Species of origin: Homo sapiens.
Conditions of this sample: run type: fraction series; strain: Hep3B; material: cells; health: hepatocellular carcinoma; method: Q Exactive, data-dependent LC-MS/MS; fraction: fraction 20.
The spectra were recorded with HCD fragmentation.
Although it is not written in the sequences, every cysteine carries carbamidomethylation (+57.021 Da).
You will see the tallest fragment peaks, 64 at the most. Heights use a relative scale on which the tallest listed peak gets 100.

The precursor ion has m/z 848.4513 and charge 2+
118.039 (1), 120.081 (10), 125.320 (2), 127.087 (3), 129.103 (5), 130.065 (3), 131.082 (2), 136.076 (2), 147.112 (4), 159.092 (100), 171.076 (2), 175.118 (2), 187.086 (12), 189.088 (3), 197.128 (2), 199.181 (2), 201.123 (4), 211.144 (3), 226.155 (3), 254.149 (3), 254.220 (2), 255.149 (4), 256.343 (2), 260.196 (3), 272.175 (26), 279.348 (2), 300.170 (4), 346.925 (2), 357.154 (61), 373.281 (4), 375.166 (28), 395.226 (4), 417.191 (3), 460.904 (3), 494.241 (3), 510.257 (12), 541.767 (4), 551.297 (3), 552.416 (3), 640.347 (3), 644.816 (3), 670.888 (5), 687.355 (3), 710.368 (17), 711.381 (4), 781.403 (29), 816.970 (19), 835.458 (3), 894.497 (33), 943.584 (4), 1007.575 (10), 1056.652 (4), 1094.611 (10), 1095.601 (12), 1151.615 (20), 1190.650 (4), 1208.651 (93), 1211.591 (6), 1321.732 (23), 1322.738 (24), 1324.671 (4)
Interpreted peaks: 147.112: y_1 +K; 395.226: y_3 +TF; 510.257: y_4 +D; 710.368: y_6 +SL; 781.403: y_7 +A; 894.497: y_8 +L; 1007.575: y_9 +I; 1094.611: y_10 +S; 1151.615: y_11 +G; 1208.651: y_12 +G; 1321.732: y_13 +I; 189.088: b_2 +ST; 375.166: b_3 +W; 129.103: y_1-H2O; 1190.650: y_12-H2O; 171.076: b_2-H2O; 357.154: b_3-H2O; 201.123: internal SI; 272.175: internal WI-CO; 300.170: internal WI; 120.081: imm(F); 159.092: imm(W); 1322.738: y_13 13C
ID: STWIGGSILASLDTFK [near certain, 99%]
Elemental formula: C78H122N18O24
Cleavages seen: 12 of 15
Order taken from the database: S1-T2, S11-L12, T14-F15